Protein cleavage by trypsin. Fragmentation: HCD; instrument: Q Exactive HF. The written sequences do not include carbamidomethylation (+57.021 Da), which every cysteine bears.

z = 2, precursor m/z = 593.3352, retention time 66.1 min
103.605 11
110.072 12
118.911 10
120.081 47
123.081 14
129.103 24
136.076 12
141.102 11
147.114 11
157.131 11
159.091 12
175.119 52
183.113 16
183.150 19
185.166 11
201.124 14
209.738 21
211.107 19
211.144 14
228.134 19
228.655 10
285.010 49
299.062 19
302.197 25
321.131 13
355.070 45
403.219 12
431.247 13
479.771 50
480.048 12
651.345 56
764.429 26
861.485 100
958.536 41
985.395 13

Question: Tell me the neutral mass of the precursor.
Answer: 1184.656 Da, calculated as (m/z − 1.00728) × 2.

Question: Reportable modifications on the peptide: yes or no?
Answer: No.

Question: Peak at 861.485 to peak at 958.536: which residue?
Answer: The distance between the peaks is 97.051, which fits the residue mass of proline (P), 97.053.

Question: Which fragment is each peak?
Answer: {"y1 +R": 175.119, "y5": 651.345, "y6 +L": 764.429, "y7 +P": 861.485, "y7++": 431.247, "y8 +P": 958.536, "y8++": 479.771, "b2 +LN": 228.134, "b2-NH3": 211.107, "internal PL-CO": 183.150, "internal PL": 211.144, "immonium F": 120.081}

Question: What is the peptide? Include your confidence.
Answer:
#1 LNPPLTFVER: near certain